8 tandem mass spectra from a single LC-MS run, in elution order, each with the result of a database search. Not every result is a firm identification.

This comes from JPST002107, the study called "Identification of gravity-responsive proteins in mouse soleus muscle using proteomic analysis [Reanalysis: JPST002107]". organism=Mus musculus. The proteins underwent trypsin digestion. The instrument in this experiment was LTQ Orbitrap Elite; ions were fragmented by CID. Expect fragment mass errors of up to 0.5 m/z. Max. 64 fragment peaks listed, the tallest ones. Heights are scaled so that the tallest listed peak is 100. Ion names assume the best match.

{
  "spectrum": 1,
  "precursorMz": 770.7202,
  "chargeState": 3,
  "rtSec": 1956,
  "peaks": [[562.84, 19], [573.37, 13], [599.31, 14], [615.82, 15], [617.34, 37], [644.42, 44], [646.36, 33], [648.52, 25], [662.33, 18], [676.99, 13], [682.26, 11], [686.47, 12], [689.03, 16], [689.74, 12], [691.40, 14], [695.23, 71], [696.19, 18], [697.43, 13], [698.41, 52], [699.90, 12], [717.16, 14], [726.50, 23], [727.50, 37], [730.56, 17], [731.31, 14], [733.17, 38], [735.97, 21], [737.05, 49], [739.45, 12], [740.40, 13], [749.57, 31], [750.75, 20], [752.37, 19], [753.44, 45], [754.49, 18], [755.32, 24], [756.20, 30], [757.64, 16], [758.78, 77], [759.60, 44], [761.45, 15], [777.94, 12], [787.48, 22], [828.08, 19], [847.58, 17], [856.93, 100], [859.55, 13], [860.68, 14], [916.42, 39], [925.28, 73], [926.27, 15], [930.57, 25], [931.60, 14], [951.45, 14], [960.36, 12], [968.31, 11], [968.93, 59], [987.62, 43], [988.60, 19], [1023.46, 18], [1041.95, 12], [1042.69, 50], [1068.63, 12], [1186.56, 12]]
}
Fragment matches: nothing assigned
Best candidate: no peptide assigned

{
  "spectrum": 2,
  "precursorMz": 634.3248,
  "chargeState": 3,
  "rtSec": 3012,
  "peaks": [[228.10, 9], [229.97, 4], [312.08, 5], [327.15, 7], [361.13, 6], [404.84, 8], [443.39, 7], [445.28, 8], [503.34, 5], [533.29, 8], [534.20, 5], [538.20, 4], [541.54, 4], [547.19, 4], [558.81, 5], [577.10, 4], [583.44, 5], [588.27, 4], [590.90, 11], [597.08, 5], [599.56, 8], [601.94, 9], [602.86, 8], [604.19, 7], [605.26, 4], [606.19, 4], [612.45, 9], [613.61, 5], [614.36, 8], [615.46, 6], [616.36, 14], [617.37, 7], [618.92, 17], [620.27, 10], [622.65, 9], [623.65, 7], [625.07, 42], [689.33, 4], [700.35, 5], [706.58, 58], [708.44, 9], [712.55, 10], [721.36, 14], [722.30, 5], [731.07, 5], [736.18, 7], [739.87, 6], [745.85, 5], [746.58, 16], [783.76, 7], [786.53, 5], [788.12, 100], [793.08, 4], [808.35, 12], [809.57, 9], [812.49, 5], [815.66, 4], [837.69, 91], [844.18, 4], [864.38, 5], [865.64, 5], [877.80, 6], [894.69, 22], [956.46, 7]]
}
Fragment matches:
503.34,y_9++
625.07,y_11++
706.58,y_12++
788.12,y_13++
837.69,y_14++
894.69,y_15++
228.10,b_2
327.15,b_3
Best candidate: INVYYNEATGGK(cam)YVPR, toss-up, 55%; or INVYYNE(cam)ATGGKYVPR, long shot, 15%
Too few site-determining ions to place the modification firmly.

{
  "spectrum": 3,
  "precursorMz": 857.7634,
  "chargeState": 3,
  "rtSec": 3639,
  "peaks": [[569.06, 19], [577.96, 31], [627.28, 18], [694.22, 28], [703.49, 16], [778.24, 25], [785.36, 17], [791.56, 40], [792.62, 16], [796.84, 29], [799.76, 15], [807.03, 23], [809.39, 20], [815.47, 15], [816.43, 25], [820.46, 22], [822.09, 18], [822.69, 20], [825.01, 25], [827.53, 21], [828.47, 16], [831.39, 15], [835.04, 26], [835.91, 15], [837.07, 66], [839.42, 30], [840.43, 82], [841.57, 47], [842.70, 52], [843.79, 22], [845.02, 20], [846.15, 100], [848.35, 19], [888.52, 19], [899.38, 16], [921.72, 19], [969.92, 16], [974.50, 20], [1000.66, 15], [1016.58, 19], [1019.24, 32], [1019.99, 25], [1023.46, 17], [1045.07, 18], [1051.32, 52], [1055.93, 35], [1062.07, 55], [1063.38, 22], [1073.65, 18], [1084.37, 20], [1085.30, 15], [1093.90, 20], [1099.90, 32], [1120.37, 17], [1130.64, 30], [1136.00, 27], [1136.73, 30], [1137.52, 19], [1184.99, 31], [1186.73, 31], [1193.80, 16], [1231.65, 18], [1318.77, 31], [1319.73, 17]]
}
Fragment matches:
888.52,y_8
1016.58,y_10
1073.65,y_11
1130.64,y_12
1231.65,y_13
1318.77,y_14
899.38,y_18++
1136.00,y_22++
577.96,b_9++
627.28,b_10++
842.70,b_16++
1120.37,b_21++
1184.99,b_22++
1319.73,y_14 M+1
Best candidate: WNTEDKVSH(cam)VSTGGGASLELLEGK, long shot, 20%; or WNTEDK(cam)VSHVSTGGGASLELLEGK, long shot, 20%; or WNTE(cam)DKVSHVSTGGGASLELLEGK, long shot, 10%; or WNTED(cam)KVSHVSTGGGASLELLEGK, long shot, 10%
Too few site-determining ions to place the modification firmly.

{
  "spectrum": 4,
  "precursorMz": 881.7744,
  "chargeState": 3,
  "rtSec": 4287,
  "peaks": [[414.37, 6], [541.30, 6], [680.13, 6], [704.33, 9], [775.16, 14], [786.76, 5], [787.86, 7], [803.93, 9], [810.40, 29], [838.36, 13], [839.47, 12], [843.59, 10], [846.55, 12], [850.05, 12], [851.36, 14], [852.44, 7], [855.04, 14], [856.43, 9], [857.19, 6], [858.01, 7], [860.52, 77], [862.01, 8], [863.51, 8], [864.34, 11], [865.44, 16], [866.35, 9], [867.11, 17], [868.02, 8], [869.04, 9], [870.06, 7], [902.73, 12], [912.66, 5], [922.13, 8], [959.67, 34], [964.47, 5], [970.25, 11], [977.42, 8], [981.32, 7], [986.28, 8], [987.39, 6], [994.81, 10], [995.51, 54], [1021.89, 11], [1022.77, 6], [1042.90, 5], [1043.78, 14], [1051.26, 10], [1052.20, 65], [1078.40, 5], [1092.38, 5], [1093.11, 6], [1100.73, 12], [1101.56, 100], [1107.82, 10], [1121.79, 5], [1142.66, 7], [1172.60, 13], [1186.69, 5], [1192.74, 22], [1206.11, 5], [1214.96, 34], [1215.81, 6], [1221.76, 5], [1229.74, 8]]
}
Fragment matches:
867.11,y_14++
902.73,y_15++
959.67,y_16++
995.51,y_17++
1052.20,y_18++
1101.56,y_19++
1186.69,y_21++
1214.96,y_22++
843.59,y_23+++
541.30,b_6
1192.74,b_22++
1206.11,y_22-H2O++
Best candidate: DVGGIVLAN(deam)AC(cam)GPC(cam)IGQWDRKDIK, long shot, 20%; or DVGGIVLANAC(cam)GPC(cam)IGQ(deam)WDRKDIK, long shot, 15%
Too few site-determining ions to place the modification firmly.

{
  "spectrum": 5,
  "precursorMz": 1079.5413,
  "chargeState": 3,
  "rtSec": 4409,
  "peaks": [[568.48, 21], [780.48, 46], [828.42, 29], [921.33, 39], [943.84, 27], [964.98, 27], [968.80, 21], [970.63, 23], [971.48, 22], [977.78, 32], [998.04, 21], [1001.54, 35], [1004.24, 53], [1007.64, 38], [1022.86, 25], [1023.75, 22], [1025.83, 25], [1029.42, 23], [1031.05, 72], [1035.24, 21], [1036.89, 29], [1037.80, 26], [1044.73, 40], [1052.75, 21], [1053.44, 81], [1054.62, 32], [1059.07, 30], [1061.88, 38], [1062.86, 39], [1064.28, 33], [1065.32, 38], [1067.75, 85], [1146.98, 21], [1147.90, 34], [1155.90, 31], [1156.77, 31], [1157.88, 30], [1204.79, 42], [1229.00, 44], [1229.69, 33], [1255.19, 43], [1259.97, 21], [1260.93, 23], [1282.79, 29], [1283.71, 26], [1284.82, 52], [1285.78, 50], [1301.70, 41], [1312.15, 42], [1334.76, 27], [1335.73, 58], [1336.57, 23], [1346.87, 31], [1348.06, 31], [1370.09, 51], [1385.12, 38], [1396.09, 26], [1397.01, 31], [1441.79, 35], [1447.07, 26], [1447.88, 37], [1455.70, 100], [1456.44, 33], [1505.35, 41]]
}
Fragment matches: nothing assigned
Best candidate: unknown

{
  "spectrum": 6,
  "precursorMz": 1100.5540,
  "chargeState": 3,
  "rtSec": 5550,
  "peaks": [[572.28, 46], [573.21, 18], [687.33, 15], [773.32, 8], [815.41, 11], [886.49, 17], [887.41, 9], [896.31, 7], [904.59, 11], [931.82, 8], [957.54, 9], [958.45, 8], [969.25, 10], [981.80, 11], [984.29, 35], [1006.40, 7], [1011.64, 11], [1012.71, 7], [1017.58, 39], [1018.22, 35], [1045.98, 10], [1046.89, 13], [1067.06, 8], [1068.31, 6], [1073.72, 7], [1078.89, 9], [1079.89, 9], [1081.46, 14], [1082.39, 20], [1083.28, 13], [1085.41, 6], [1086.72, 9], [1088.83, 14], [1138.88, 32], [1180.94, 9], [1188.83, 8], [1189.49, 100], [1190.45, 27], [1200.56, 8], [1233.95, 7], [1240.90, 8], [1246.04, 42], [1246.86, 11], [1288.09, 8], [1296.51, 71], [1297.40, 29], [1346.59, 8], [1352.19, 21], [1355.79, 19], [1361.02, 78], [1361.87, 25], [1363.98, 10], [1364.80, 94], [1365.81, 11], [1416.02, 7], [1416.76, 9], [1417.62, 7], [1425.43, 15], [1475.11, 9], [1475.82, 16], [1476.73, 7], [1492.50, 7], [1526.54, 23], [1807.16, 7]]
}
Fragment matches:
572.28,y_6
687.33,y_7
815.41,y_8
886.49,y_9
957.54,y_10
1086.72,y_11
1346.59,y_13
981.80,y_18++
1045.98,y_19++
1081.46,y_20++
1138.88,y_21++
1189.49,y_22++
1246.04,y_23++
1296.51,y_24++
1361.02,y_25++
1425.43,y_26++
1475.82,y_27++
984.29,y_27+++
1526.54,y_28++
1018.22,y_28+++
1067.06,y_29+++
1364.80,b_24++
1352.19,y_25-H2O++
1006.40,b_9-NH3
1233.95,b_22-H2O++
1355.79,b_24-H2O++
573.21,y_6 M+1
887.41,y_9 M+1
Best candidate: TFTTQETITN(deam)AETAKEWFLEAAKDPSAVAK, likely, 75%

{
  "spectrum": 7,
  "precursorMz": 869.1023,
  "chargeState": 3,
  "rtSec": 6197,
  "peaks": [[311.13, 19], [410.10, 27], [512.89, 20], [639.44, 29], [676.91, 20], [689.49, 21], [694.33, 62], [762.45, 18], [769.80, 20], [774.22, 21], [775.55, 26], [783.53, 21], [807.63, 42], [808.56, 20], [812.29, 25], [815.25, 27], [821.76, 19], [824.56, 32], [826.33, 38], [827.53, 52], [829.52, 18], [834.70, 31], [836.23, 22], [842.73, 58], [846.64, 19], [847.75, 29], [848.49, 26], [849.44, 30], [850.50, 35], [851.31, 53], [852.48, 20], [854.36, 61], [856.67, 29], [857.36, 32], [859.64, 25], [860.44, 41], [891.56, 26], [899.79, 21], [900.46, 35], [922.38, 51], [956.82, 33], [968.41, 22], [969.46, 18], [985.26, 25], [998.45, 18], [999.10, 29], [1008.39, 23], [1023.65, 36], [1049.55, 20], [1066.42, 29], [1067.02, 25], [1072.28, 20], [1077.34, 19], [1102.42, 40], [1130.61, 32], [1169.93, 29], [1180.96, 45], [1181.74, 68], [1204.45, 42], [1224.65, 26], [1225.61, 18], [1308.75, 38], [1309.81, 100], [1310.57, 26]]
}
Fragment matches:
807.63,y_7
922.38,y_8
1023.65,y_9
1181.74,y_11
815.25,y_14++
985.26,y_18++
1066.42,y_19++
1102.42,y_20++
1130.61,y_21++
1204.45,y_22++
639.44,b_12++
842.73,b_16++
1180.96,b_22++
694.33,y_6 or b_7
956.82,y_17++ or b_18++
808.56,y_7 M+1
Best candidate: TPFGAYGGLLK(cam)DFSATDLTEFAAR, toss-up, 55%; or TPFGAYGGLLKD(cam)FSATDLTEFAAR, long shot, 15%
Too few site-determining ions to place the modification firmly.

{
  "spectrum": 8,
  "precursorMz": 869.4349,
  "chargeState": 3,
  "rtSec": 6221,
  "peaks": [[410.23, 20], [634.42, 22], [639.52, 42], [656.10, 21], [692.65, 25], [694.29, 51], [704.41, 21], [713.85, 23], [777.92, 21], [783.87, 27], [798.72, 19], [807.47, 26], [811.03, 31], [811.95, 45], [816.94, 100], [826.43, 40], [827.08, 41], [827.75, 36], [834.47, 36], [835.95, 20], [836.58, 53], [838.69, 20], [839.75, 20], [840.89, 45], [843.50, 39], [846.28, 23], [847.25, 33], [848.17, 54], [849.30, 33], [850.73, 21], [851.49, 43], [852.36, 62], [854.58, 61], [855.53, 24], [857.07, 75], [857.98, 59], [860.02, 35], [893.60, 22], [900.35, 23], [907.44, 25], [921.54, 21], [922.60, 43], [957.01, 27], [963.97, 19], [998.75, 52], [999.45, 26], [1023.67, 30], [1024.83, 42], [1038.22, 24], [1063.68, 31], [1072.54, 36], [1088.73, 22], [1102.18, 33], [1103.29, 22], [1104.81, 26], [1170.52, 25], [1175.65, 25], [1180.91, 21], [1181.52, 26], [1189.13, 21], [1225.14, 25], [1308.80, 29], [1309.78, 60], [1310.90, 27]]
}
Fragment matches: nothing assigned
Best candidate: no reliable match